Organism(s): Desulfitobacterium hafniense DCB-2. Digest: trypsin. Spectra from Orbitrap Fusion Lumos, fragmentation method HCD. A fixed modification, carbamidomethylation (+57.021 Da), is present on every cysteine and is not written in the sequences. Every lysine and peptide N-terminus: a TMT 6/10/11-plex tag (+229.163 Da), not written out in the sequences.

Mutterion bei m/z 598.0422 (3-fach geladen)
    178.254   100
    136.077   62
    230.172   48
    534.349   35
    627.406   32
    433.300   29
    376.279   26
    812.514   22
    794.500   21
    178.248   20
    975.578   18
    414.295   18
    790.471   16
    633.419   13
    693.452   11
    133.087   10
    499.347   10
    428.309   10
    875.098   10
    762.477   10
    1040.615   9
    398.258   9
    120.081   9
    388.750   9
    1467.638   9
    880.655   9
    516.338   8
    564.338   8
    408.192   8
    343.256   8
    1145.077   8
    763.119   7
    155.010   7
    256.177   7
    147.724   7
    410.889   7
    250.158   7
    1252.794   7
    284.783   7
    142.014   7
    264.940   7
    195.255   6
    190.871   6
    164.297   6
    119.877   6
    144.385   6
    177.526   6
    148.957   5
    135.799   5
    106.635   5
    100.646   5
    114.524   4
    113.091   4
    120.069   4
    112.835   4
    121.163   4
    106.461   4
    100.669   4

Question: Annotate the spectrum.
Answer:
376.279 y1
433.300 y2
534.349 y3
633.419 y4
343.256 b1
414.295 b2
812.514 b6
975.578 b7
516.338 y3-H2O
693.452 b5-H2O
794.500 b6-H2O
136.077 Y immonium
230.172 intact tag

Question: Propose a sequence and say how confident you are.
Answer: LAPISTYIAVTGK (confidence 99%)

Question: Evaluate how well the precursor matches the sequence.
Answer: The deviation from the calculated m/z of 598.0377 is +7.6 ppm.

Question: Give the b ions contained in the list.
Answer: b1, b2, b6 and b7.

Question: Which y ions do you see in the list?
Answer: y1, y2, y3 and y4.